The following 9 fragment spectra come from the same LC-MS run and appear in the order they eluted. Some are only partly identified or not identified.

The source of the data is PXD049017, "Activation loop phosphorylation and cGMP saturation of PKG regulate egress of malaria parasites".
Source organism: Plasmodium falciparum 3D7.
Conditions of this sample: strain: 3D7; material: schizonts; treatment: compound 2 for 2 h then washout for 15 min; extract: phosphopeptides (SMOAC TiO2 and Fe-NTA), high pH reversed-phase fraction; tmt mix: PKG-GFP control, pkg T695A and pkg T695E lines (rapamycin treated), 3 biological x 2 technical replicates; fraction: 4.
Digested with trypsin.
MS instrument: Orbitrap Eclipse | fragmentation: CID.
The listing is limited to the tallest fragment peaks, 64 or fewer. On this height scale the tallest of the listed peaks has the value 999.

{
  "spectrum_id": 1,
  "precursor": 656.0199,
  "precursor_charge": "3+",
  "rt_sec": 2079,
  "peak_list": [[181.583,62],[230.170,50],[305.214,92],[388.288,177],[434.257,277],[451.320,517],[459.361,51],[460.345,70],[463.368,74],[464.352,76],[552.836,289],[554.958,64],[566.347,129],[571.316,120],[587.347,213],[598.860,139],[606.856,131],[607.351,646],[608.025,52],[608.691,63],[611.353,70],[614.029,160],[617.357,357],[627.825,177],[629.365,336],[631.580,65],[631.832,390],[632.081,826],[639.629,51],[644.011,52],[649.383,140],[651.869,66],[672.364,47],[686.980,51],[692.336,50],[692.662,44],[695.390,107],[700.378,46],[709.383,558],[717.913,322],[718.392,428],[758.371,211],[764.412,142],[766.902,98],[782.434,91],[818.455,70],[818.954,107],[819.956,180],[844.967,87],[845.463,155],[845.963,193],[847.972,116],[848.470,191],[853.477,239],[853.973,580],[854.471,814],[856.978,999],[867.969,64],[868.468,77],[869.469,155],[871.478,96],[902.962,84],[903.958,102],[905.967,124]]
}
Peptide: (+304.21)-EHTK(+304.21)S(+79.97)EDK(+304.21)
Estimated confidence: 99%
Next best: -
Calculated mass: 1965.0390 Da | Neutral mass: 1965.038 Da
Fragment assignments: tag ion = 305.214; b1 = 434.257; y1 = 451.320; b4 2+ = 552.836; y2 = 566.347; b2 = 571.316; b5-H3PO4 2+ = 587.347; y5-H3PO4 2+ = 598.860; b5-NH3 2+ = 627.825; y6-H3PO4 2+ = 649.383; b6-H3PO4 2+ = 651.869; b3 = 672.364; y3 = 695.390; b7-H3PO4 2+ = 709.383; y7-H3PO4 2+ = 717.913; b7 2+ = 758.371; y4-H3PO4 = 764.412; y7 2+ = 766.902

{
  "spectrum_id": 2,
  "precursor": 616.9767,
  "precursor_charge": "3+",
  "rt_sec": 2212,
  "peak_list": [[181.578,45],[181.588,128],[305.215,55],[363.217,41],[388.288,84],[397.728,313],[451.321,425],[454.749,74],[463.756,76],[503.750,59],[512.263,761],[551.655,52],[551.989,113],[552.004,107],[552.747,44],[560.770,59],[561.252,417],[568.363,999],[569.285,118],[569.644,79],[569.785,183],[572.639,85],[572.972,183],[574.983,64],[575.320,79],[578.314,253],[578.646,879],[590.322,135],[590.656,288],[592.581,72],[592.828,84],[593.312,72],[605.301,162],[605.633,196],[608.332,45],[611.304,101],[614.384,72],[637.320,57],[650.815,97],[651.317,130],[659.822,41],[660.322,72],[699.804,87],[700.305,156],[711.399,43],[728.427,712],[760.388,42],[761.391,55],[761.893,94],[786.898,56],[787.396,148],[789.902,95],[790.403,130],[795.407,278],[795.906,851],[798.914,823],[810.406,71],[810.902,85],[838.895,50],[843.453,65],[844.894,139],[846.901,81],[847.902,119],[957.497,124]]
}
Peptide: (+304.21)-RTYS(+79.97)NDNYK(+304.21)
Estimated confidence: 95%
Next best: -
Calculated mass: 1847.9064 Da | Neutral mass: 1847.908 Da
Fragment assignments: tag ion = 305.215; b3 2+ = 363.217; b4-H3PO4 2+ = 397.728; y1 = 451.321; b5-H3PO4 2+ = 454.749; b6-H3PO4 2+ = 512.263; b6 2+ = 561.252; b7-H3PO4 2+ = 569.285; precursor-NH3 3+ = 611.304; y2 = 614.384; b8-H3PO4 2+ = 650.815; b8-H3PO4 2+ 13C = 651.317; b8 2+ = 699.804; y3-NH3 = 711.399; y3 = 728.427; y4 = 843.453; y5 = 957.497

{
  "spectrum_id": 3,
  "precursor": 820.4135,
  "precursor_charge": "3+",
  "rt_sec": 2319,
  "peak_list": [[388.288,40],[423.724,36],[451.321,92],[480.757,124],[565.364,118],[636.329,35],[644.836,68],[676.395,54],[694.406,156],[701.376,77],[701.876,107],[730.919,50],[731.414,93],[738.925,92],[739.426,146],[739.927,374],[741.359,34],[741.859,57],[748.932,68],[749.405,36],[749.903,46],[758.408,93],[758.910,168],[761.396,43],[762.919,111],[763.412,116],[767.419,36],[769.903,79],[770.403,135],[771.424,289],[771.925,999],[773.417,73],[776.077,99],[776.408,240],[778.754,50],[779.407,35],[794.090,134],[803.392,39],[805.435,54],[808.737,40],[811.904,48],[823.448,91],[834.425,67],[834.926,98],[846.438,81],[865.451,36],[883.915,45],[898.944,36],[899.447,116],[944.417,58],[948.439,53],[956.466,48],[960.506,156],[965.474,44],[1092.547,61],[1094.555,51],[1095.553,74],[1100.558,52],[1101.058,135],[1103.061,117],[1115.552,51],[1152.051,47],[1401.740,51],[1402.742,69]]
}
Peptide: (+304.21)-RS(+79.97)NSDNLNTLHEENK(+304.21)
Estimated confidence: 55%
Next best: (+304.21)-RSNS(+79.97)DNLNTLHEENK(+304.21) - 35%
These differ only in where the modification sits.
Neutral mass: 2458.219 Da
Fragment assignments (first sequence): b5-H3PO4 2+ = 423.724; y1 = 451.321; y5 2+ = 480.757; y2 = 565.364; y8-NH3 2+ = 636.329; y3-H2O = 676.395; y3 = 694.406; b4-H3PO4 = 731.414; b10-H2O 2+ = 741.359; b10-H2O 2+ 13C = 741.859; y10-H2O 2+ = 749.405; y10-H2O 2+ 13C = 749.903; y10 2+ = 758.408; y10 2+ 13C = 758.910; b11-H3PO4 2+ = 769.903; b11-H3PO4 2+ 13C = 770.403; y4-H2O = 805.435; y4 = 823.448; b12-H3PO4 2+ = 834.425; b12-H3PO4 2+ 13C = 834.926; b5-H3PO4 = 846.438; b13-H3PO4 2+ = 898.944; b5 = 944.417; y5 = 960.506

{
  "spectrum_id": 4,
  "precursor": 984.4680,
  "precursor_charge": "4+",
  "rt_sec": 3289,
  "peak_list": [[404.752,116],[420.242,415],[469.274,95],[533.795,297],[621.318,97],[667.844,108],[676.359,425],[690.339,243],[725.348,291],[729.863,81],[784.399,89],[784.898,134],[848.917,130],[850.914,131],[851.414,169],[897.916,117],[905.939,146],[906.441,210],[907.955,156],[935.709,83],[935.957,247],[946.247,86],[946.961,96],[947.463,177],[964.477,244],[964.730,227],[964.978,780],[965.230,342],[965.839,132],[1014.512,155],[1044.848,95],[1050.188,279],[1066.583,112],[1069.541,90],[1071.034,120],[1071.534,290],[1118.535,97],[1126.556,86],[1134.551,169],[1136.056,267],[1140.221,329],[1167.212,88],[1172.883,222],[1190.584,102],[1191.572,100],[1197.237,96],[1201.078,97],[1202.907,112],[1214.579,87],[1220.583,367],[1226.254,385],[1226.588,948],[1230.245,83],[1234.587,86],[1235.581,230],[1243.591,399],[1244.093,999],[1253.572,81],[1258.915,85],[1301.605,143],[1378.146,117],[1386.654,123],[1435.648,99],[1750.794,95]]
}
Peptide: (+304.21)-DSNS(+79.97)NK(+304.21)DSEENVNLNQYNDEERNSK(+304.21)
Estimated confidence: 95%
Next best: -
Calculated mass: 3933.8436 Da | Neutral mass: 3933.843 Da
Fragment assignments: y4 2+ = 404.752; b1 = 420.242; y5 2+ = 469.274; y6 2+ = 533.795; b3 = 621.318; b7-H3PO4 2+ = 676.359; b4-H3PO4 = 690.339; b7 2+ = 725.348; y9 2+ = 729.863; b9-H3PO4 2+ = 784.399; b9-H3PO4 2+ 13C = 784.898; b10-H3PO4 2+ = 848.917; y11 2+ = 850.914; y11 2+ 13C = 851.414; b10 2+ = 897.916; b11-H3PO4 2+ = 905.939; b11-H3PO4 2+ 13C = 906.441; y13 2+ = 964.477; y6 = 1066.583; y15 2+ = 1071.034; y15 2+ 13C = 1071.534; y16-H2O 2+ = 1126.556; y17-NH3 2+ = 1191.572; y18-H2O 2+ = 1234.587; y18 2+ = 1243.591; y18 2+ 13C = 1244.093

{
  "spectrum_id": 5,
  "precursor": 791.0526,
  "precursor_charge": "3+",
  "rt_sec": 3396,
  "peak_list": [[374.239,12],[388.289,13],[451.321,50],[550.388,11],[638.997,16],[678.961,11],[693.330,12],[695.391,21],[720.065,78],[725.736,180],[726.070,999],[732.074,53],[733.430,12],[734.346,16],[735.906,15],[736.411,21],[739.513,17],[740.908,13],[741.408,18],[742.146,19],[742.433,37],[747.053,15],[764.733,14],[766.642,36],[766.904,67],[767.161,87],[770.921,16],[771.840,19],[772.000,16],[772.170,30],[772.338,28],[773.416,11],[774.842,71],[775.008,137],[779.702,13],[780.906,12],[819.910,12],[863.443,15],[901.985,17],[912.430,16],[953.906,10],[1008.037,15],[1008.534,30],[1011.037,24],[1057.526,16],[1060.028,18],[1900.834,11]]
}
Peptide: (+304.21)-S(+79.97)YVS(+79.97)NK(+304.21)NDEDK(+304.21)
Estimated confidence: 55%
Next best: (+304.21)-SY(+79.97)VS(+79.97)NK(+304.21)NDEDK(+304.21) - 30%
These differ only in where the modification sits.
Neutral mass: 2370.136 Da
Fragment assignments (first sequence): y1 = 451.321; y3 = 695.391; b3 = 734.346; y7 2+ = 735.906; y7 2+ 13C = 736.411

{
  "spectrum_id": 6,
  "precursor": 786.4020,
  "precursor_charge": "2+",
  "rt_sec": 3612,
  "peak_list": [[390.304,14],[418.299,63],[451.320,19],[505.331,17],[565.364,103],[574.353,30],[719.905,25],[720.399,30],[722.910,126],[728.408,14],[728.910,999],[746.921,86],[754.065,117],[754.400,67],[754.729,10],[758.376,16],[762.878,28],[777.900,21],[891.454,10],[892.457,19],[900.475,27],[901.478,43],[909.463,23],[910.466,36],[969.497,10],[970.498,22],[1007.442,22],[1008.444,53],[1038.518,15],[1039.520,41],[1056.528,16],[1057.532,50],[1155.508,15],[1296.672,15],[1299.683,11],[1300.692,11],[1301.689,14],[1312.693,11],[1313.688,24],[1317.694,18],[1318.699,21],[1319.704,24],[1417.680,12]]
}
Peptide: (+304.21)-ISS(+79.97)YGDNK(+304.21)
Estimated confidence: 98%
Next best: -
Calculated mass: 1570.7889 Da | Neutral mass: 1570.789 Da
Fragment assignments: a1 = 390.304; b1 = 418.299; y1 = 451.320; b2 = 505.331; y2 = 565.364; b3-H3PO4 = 574.353; y5 = 900.475; b6-H3PO4 = 909.463; y6-H3PO4 = 969.497; b6 = 1007.442; y7-H3PO4 = 1056.528

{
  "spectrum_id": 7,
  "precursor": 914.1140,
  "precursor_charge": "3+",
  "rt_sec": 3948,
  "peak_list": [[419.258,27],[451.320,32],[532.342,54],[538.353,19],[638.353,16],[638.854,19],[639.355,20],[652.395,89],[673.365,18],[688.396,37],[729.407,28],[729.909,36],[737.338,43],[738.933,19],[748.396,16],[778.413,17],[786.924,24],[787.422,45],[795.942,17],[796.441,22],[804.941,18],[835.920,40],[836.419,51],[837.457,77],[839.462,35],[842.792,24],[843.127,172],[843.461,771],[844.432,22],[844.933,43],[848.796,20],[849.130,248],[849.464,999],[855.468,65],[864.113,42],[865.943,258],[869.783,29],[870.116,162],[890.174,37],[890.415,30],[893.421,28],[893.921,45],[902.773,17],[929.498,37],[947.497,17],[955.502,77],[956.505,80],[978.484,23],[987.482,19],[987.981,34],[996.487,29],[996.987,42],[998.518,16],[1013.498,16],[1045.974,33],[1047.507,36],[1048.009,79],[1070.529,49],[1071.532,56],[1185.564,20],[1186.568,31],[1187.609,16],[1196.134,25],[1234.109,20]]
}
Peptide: (+304.21)-NISS(+79.97)GK(+304.21)S(+79.97)IDDSTDNSK(+304.21)
Estimated confidence: 45%
Next best: (+304.21)-NIS(+79.97)SGK(+304.21)S(+79.97)IDDSTDNSK(+304.21) - 40%
These differ only in where the modification sits.
Neutral mass: 2739.320 Da
Fragment assignments (first sequence): b1 = 419.258; y1 = 451.320; b2 = 532.342; y2 = 538.353; b6 2+ = 638.353; b6 2+ 13C = 638.854; b6 2+ 13C2 = 639.355; y3 = 652.395; b4-H3PO4 = 688.396; b8-H3PO4 2+ = 729.407; b8-H3PO4 2+ 13C = 729.909; b9-H3PO4 2+ = 786.924; b9-H3PO4 2+ 13C = 787.422; b10-H3PO4 2+ = 844.432; b10-H3PO4 2+ 13C = 844.933; b10 2+ = 893.421; b10 2+ 13C = 893.921; y6 = 955.502; y6 13C = 956.505; y7 = 1070.529; y7 13C = 1071.532; y8 = 1185.564

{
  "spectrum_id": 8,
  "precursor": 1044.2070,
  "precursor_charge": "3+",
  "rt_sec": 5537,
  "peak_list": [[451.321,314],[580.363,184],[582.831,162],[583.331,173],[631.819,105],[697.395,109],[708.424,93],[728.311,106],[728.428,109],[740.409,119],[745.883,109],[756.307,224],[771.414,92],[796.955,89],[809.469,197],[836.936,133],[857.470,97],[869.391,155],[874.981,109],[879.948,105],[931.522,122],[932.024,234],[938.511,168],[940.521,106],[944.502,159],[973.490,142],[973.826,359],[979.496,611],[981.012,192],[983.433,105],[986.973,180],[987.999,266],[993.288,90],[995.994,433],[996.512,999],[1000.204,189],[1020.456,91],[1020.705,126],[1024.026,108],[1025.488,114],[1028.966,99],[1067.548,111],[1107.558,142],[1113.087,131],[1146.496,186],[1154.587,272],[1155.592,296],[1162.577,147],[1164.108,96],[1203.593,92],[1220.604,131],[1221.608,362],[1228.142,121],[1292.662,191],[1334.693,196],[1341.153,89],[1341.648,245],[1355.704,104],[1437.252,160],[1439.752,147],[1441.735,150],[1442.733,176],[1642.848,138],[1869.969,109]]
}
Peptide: (+304.21)-K(+304.21)GS(+79.97)EGDNISLSSLSEETQEK(+304.21)
Estimated confidence: 85%
Next best: -
Calculated mass: 3129.5900 Da | Neutral mass: 3129.599 Da
Fragment assignments: y1 = 451.321; y2 = 580.363; b6-H3PO4 2+ = 582.831; b6-H3PO4 2+ 13C = 583.331; b6 2+ = 631.819; y3 = 708.424; y4 = 809.469; b11-H2O 2+ = 879.948; y5 = 938.511; b3-NH3 = 944.502; b14-NH3 2+ = 1024.026; y6 = 1067.548; y7 = 1154.587; y7 13C = 1155.592; b17-NH3 2+ = 1203.593; y10 = 1441.735; y10 13C = 1442.733

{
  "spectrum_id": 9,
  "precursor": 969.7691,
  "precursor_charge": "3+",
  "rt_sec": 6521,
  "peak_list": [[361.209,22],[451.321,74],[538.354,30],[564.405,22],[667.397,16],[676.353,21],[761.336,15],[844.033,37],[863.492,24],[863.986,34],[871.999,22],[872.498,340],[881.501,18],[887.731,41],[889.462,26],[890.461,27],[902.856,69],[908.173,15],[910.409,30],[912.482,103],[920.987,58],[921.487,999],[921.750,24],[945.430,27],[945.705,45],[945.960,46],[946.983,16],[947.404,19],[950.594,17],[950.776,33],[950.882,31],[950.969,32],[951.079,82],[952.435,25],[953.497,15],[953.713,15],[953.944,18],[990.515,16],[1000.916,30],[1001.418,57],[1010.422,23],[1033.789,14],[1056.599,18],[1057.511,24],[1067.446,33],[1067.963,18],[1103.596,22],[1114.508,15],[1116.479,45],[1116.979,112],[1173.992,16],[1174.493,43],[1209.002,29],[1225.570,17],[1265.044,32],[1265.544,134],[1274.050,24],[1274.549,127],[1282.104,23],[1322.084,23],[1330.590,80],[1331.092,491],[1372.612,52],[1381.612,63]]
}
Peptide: (+304.21)-MRNEENEDS(+79.97)EGELTNVDSIITQ
Estimated confidence: 90%
Next best: -
Calculated mass: 2906.2813 Da | Neutral mass: 2906.285 Da
Fragment assignments: y3 = 361.209; y6 = 676.353; y8 = 889.462; y8 13C = 890.461; b12 2+ = 902.856; b13-H3PO4 2+ = 910.409; b13-NH3 2+ = 950.882; y9 = 990.515; b14-H2O 2+ = 1000.916; b14-NH3 2+ = 1001.418; y10 = 1103.596; b16 2+ = 1116.479; b16 2+ 13C = 1116.979; b17 2+ = 1173.992; b17 2+ 13C = 1174.493; b18-NH3 2+ = 1209.002; b19-H2O 2+ = 1265.044; b19-NH3 2+ = 1265.544; b19 2+ = 1274.050; b20-NH3 2+ = 1322.084; b20 2+ = 1330.590; b21-NH3 2+ = 1372.612